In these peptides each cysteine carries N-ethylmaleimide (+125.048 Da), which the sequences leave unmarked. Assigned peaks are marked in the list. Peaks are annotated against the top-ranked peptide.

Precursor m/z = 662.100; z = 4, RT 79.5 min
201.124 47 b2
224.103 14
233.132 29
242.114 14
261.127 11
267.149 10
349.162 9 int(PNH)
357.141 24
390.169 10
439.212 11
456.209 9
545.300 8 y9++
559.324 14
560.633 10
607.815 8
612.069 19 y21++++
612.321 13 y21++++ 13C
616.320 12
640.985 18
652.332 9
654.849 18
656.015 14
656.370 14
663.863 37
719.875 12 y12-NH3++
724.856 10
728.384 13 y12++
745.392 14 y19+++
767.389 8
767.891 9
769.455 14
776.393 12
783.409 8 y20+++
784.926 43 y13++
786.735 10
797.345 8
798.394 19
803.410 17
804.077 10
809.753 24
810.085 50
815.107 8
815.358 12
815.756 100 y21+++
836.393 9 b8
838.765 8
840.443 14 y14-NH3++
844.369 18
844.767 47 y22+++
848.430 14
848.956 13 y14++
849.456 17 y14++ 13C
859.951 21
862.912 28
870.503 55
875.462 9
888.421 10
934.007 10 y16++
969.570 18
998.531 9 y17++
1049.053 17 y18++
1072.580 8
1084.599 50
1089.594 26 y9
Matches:
1. LSPNHTQ(+0.98)GLQLQTHPNVDKELFK 0.95
Elemental formula: C117H185N33O37; Explained intensity: 38%; Order not fixed by the main ion series: Q12-H14, P15-K23

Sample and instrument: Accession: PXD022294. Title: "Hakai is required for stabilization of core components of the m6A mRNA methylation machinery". Species sampled: Drosophila melanogaster. The sample: strain: S2R+; material: cells; silac mix: Hakai knockdown (heavy) vs lacZ control knockdown (light), forward. Cleaved with trypsin. Instrument: Q Exactive Plus, HCD.